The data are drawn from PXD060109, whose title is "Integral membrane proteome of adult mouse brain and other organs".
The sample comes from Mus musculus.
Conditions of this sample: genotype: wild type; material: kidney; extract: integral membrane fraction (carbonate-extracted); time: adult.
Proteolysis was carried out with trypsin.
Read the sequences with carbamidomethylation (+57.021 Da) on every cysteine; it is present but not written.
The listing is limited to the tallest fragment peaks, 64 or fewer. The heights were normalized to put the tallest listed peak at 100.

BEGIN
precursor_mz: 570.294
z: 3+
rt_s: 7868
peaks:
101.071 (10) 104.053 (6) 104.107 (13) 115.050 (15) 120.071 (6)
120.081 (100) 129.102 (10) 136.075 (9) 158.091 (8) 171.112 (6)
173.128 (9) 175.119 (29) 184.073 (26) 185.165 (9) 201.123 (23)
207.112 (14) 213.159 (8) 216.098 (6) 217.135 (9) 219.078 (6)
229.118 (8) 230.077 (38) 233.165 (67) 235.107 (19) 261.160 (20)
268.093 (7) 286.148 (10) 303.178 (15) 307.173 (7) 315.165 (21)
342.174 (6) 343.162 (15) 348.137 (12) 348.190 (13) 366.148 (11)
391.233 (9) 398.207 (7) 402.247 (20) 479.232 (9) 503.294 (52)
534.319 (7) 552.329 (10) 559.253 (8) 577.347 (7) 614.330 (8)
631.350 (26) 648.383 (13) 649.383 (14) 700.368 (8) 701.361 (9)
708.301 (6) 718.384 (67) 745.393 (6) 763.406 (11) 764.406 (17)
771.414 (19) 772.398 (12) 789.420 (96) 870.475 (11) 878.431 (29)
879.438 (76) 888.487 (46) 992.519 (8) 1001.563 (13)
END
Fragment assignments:
immonium Q: 101.07
immonium M: 104.05
b2: 115.05
immonium F: 120.08
y1-NH3: 158.09
int. VA: 171.11
int. TV-CO: 173.13
y1: 175.12
int. LV-CO: 185.17
int. TV: 201.12
int. SF-CO: 207.11
int. LV: 213.16
int. SQ: 216.10
int. MS: 219.08
int. DL: 229.12
b3: 230.08
int. FL-CO: 233.17
int. SF: 235.11
int. FL: 261.16
y2-NH3: 286.15
y2: 303.18
y5-H2O++: 307.17
a4: 315.17
b4: 343.16
int. MSF-H2O: 348.14
int. SFL: 348.19
int. MSF: 366.15
y3: 402.25
int. LMSF: 479.23
y4: 503.29
y5-NH3: 614.33
y5: 631.35
y6-H2O: 700.37
y6-NH3: 701.36
b7: 708.30
y6: 718.38
y7-H2O: 771.41
y7-NH3: 772.40
y7: 789.42
y8-H2O: 870.48
y8: 888.49
y9: 1001.56
Possible sequences:
* GGDLMSFLVASQTVQR (prob. 99%)
Modifications: none
Observed mass: 1707.860 Da
Order not shown by the fragments: M5-F7